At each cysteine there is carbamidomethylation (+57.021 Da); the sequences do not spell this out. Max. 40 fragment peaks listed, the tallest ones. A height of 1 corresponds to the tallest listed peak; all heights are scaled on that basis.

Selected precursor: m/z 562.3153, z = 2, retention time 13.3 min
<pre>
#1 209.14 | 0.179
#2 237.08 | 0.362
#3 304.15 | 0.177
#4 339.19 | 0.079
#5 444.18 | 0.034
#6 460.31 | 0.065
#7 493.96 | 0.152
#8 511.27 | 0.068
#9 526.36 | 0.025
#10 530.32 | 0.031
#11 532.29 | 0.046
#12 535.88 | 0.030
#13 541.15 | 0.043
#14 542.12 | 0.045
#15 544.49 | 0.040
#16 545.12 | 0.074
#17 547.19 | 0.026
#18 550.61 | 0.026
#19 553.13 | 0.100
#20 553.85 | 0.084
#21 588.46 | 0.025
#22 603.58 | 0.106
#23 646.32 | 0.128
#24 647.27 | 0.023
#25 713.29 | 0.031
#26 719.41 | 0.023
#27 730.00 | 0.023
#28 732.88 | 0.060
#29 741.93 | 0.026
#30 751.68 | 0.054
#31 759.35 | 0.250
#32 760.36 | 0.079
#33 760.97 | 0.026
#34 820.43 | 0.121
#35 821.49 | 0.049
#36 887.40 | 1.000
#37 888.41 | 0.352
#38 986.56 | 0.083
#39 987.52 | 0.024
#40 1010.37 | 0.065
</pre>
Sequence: HVKLNVEER
Est. probability: 99%
Formula: C48H82N16O15; Theoretical neutral mass: 1122.6146 Da; Error: +1.3 ppm; Share of listed intensity explained: 76%; Cleavages seen: 6 of 8; Protein match: Ephrin type-A receptor 2 (EPHA2, P29317); Residues: 160-168; Neutral mass: 1122.616 Da
Fragment annotation:
mz,ion
304.15,y2
532.29,y4
646.32,y5
759.35,y6
887.40,y7
444.18,y7(2+)
986.56,y8
493.96,y8(2+)
237.08,b2
820.43,b7
460.31,b4-18
209.14,a2
553.13,prec-18(2+)
647.27,y5 13C
760.36,y6 13C
821.49,b7 13C
888.41,y7 13C
987.52,y8 13C

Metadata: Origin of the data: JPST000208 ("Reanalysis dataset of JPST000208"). Species of origin: Homo sapiens. The sample: material: cultured cells; health: colorectal cancer; mixed cell lines: SW480 (non-metastatic) and SW620 (metastatic). Enzymatic digestion was performed using trypsin. Mass spectrometer: LTQ Orbitrap Velos. Fragments were measured at unit resolution, so match them within 0.5 m/z.